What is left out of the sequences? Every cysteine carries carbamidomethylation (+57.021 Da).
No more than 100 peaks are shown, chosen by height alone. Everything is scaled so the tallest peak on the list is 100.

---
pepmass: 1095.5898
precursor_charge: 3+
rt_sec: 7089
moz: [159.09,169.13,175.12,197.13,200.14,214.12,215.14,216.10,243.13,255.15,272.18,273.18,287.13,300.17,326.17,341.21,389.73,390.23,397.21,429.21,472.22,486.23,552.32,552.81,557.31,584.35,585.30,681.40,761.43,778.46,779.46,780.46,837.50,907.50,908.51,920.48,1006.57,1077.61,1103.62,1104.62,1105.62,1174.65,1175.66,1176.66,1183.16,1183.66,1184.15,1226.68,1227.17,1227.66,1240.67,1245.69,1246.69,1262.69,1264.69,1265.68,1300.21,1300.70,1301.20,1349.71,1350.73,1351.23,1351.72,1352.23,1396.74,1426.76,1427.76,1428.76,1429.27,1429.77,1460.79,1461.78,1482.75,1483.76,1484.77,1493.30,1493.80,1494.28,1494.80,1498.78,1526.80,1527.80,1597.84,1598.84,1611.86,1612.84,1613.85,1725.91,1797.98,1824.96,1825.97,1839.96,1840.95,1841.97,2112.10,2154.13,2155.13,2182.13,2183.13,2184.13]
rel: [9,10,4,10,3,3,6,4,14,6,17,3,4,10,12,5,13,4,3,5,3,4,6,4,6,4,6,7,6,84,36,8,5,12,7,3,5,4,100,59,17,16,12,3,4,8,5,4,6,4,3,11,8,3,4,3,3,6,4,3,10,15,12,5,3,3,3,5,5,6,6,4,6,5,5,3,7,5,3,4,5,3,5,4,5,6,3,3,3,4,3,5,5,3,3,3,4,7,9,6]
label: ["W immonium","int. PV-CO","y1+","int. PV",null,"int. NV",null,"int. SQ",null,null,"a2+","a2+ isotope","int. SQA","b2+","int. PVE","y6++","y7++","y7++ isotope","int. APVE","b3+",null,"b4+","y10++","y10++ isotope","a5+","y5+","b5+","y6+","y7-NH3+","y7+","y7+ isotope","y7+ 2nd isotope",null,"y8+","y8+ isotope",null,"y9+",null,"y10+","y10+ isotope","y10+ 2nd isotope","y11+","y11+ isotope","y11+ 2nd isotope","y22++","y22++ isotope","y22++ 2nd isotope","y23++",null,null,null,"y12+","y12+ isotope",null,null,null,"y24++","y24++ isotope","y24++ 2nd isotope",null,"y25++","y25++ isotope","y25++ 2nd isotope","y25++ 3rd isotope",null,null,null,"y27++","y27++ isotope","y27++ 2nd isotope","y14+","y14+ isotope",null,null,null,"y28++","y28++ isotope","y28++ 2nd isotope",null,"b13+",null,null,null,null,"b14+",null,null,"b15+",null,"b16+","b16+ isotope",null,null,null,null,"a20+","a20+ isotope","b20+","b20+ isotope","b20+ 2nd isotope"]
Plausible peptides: {"WLEGVTFSPDRPLINVSQAAPVEPPPQALR": "99%"}
Mods: none
Chemical formula: C150H234N40O43
Precursor error: +3.7 ppm
Cleavages seen: 20 of 29
Taxon: Ruegeria pomeroyi
Likely also present: IELSSTTQTEINQPFISMGANGQPLHLVMK/3 at m/z 1095.56, with b2+ (243.13), y7+ (837.50), y12+ (1264.69), y14+ (1482.75), y17+ (1839.96)

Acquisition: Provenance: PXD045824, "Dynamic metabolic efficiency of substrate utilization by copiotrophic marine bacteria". Organisms in this study: Alteromonas macleodii and Ruegeria pomeroyi DSS-3. Conditions of this sample: strain: DSS-3; material: cells; medium: glucose + acetate. Digested with trypsin. Which instrument? Orbitrap Fusion.